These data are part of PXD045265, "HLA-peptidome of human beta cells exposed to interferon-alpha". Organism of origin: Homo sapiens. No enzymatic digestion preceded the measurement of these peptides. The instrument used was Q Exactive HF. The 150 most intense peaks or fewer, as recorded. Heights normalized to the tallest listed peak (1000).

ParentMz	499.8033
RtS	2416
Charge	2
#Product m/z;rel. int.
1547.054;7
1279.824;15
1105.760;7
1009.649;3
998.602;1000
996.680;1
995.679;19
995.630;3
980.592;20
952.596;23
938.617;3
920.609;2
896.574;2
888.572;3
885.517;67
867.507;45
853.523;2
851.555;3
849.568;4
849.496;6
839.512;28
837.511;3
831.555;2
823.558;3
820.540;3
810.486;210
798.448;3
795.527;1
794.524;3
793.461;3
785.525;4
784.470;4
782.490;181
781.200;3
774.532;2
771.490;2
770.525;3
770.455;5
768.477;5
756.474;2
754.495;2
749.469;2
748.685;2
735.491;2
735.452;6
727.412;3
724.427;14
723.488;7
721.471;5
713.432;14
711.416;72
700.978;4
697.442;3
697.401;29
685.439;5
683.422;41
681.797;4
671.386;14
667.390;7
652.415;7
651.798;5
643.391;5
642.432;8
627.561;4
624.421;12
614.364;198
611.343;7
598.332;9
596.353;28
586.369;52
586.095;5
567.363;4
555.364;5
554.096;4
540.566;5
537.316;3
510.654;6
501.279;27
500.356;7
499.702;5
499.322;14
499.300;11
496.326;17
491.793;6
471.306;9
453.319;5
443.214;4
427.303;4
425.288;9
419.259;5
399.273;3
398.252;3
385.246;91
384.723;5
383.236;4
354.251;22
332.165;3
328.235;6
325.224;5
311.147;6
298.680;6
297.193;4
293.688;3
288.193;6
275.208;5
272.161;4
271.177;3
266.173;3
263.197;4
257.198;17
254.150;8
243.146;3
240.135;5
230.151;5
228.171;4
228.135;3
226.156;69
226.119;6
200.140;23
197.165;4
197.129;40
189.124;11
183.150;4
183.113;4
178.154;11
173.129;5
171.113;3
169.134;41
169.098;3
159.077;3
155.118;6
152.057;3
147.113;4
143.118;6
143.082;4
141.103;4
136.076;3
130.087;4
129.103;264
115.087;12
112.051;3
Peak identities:
- 171.11: y2-H2O
- 189.12: y2
- 288.19: y3
- 598.33: b5
- 683.42: a6
- 685.44: y6
- 711.42: b6
- 756.47: y7
- 782.49: a7
- 793.46: b7-NH3
- 810.49: b7
- 839.51: a8
- 849.50: b8-H2O
- 867.51: b8
- 885.52: y8
- 998.60: prec
Possible peptides:
- IEARQLVGL | 0.90
PTMs: none
Chemical formula: C44H79N13O13
Bond coverage: 7 of 8
Measured neutral mass: 997.592 Da